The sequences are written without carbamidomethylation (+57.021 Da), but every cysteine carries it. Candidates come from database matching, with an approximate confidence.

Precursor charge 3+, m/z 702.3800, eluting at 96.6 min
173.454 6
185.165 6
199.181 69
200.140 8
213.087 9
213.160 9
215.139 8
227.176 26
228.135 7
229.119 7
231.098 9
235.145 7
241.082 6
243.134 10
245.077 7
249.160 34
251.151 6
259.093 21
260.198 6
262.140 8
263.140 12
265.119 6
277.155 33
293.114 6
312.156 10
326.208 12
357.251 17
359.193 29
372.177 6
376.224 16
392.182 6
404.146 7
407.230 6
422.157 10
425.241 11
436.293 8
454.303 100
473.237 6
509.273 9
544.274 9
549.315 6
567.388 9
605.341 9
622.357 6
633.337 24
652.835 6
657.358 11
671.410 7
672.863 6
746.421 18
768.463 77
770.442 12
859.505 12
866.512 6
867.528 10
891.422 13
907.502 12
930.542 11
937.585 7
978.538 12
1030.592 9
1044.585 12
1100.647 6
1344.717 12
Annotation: 260.198 -> y2 | 357.251 -> y3 | 454.303 -> y4 | 567.388 -> y5 | 937.585 -> y8 | 1100.647 -> y9 | 1344.717 -> y11 | 672.863 -> y11(2+) | 227.176 -> b2 | 436.293 -> y4-18 | 199.181 -> a2 | 372.177 -> internal LEE | 392.182 -> internal YID | 404.146 -> internal EEY-18 | 422.157 -> internal EEY
Top hit: LLEEYIDEYNQKLPPLK
Estimated confidence: 99%
Monoisotopic mass: 2104.1092 Da
Error: +4.2 ppm
Intensity explained: 33%
Cleavages seen: 8 of 16
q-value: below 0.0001
Observed mass: 2104.118 Da
Stretches of unproven order: E3-I6, D7-E8, N10-K12, L16-K17

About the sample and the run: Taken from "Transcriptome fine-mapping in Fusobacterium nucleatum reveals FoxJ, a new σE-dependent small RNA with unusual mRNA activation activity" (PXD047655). The sample is from Fusobacterium nucleatum subsp. nucleatum ATCC 23726. The protease here was trypsin. Measured on Orbitrap Fusion (HCD).